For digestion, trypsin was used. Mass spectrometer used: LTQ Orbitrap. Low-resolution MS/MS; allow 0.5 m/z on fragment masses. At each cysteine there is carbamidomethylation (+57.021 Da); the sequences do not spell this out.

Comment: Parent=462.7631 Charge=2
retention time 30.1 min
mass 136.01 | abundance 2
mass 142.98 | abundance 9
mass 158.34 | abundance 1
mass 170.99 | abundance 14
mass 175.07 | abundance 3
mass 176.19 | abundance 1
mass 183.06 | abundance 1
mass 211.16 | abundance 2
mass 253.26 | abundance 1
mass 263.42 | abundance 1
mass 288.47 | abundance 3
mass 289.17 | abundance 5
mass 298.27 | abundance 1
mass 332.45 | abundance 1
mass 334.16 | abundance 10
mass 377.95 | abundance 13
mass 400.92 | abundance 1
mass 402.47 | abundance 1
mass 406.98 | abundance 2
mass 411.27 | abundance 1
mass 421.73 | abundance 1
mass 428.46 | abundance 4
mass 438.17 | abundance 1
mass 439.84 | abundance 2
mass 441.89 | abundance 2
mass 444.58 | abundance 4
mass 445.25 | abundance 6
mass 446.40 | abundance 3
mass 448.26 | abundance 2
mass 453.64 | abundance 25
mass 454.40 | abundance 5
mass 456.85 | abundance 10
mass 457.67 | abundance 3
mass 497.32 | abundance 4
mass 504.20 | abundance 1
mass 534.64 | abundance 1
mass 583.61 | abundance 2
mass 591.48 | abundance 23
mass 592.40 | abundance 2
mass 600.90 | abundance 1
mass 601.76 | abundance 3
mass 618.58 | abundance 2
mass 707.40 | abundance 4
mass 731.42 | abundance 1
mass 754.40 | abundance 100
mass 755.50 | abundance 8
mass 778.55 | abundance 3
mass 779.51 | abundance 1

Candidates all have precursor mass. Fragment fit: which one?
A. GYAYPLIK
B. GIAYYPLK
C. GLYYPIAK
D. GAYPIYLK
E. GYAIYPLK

Choice C (GLYYPIAK). b and y ions matched to peaks: 1 for A, 4 for B, 9 for C, 1 for D and 1 for E.

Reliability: probable, 95%
Interpreted peaks: a2 (142.98); b2 (170.99); b3 (334.16); y6^2 (377.95); y4 (428.46); p-H2O^2 (453.64); b4 (497.32); y5 (591.48); y5+i (592.40); b6 (707.40); y6 (754.40); y6+i (755.50); b7 (778.55); b7+i (779.51)